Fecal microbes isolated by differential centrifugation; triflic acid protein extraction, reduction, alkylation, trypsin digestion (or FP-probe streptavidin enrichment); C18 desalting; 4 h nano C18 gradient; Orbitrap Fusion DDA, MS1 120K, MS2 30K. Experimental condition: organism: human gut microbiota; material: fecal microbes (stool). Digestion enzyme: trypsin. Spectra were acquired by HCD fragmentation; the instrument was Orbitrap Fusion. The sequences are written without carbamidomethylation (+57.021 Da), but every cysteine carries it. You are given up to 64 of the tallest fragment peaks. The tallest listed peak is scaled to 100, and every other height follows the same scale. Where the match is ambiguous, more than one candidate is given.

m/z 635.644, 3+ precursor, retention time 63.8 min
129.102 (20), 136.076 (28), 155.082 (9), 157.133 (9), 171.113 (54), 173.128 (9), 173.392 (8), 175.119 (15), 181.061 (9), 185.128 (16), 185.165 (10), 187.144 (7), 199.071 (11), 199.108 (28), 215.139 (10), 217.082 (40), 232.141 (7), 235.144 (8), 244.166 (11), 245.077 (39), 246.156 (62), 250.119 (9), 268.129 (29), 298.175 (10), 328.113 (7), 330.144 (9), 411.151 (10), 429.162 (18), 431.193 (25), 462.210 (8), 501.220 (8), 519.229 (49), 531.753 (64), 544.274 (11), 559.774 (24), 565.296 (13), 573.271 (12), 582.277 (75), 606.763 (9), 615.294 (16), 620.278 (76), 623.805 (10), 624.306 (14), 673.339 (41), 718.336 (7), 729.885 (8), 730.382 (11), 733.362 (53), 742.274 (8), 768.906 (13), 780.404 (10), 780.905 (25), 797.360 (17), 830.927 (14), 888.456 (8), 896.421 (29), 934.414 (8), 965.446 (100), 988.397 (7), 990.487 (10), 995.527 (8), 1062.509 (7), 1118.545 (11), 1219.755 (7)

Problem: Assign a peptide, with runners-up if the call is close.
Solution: {"DETTIVQGAGSKEDIDAR": "almost certain"}

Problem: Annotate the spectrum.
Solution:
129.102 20 ?
136.076 28 ?
155.082 9 ?
157.133 9 ?
171.113 54 ?
173.128 9 ?
173.392 8 ?
175.119 15 y1
181.061 9 ?
185.128 16 ?
185.165 10 ?
187.144 7 ?
199.071 11 ?
199.108 28 ?
215.139 10 ?
217.082 40 a2
232.141 7 ?
235.144 8 ?
244.166 11 ?
245.077 39 b2
246.156 62 y2
250.119 9 ?
268.129 29 ?
298.175 10 ?
328.113 7 b3-H2O
330.144 9 ?
411.151 10 ?
429.162 18 b4-H2O
431.193 25 ?
462.210 8 ?
501.220 8 ?
519.229 49 ?
531.753 64 ?
544.274 11 ?
559.774 24 y11(2+)
565.296 13 ?
573.271 12 ?
582.277 75 ?
606.763 9 ?
615.294 16 y12-NH3(2+)
620.278 76 ?
623.805 10 y12(2+)
624.306 14 y12(2+) M+1
673.339 41 y13(2+)
718.336 7 y6
729.885 8 y14(2+)
730.382 11 y14(2+) M+1
733.362 53 ?
742.274 8 ?
768.906 13 ?
780.404 10 y15(2+)
780.905 25 ?
797.360 17 ?
830.927 14 y16(2+)
888.456 8 ?
896.421 29 ?
934.414 8 ?
965.446 100 ?
988.397 7 ?
990.487 10 y9
995.527 8 ?
1062.509 7 ?
1118.545 11 y11
1219.755 7 ?

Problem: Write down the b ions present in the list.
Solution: b2.

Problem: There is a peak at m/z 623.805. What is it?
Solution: The peak at m/z 623.805 is the ion y12(2+), which here means the last 12 residues (QGAGSKEDIDAR), charge 2+.

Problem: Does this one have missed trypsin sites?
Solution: After K12; 1 in total.

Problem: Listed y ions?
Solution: y1, y2, y6, y9, y11, y12, y13, y14, y15 and y16.